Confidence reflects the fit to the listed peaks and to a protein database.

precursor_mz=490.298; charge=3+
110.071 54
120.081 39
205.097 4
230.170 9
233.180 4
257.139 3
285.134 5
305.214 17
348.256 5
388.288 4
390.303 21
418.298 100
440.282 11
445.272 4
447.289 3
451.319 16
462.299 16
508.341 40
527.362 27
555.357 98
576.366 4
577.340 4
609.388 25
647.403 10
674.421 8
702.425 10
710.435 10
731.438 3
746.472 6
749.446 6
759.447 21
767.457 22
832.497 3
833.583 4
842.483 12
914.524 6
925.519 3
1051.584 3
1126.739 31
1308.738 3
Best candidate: [+304.2071]-IHFGTTGK[+304.2071], near certain
Elemental formula: C55[13C]14H111N13[15N]4O17
Calculated monoisotopic mass: 1467.8695 Da
Matched intensity: 80%
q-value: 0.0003
Neutral mass: 1467.872 Da
Interpreted peaks: 110.071 is imm. H, 120.081 is imm. F, 205.097 is int(FG), 257.139 is int(HF-CO), 285.134 is int(HF), 305.214 is cleaved tag, 390.303 is a1, 418.298 is b1, 451.319 is y1, 508.341 is y2, 527.362 is a2, 555.357 is b2, 609.388 is y3, 702.425 is b3, 710.435 is y4, 749.446 is y5-H2O, 759.447 is b4, 767.457 is y5, 842.483 is b5-H2O, 914.524 is y6, 1051.584 is y7

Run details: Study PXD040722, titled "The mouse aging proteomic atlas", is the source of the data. Organism(s): Mus musculus. Recorded for this sample: strain: C57BL/6J; genotype: wild type; mixed in run: ages 6, 15, 24 and 30 months. Peptides were produced with trypsin as the protease. Measurements were performed with Orbitrap Fusion Lumos as the instrument.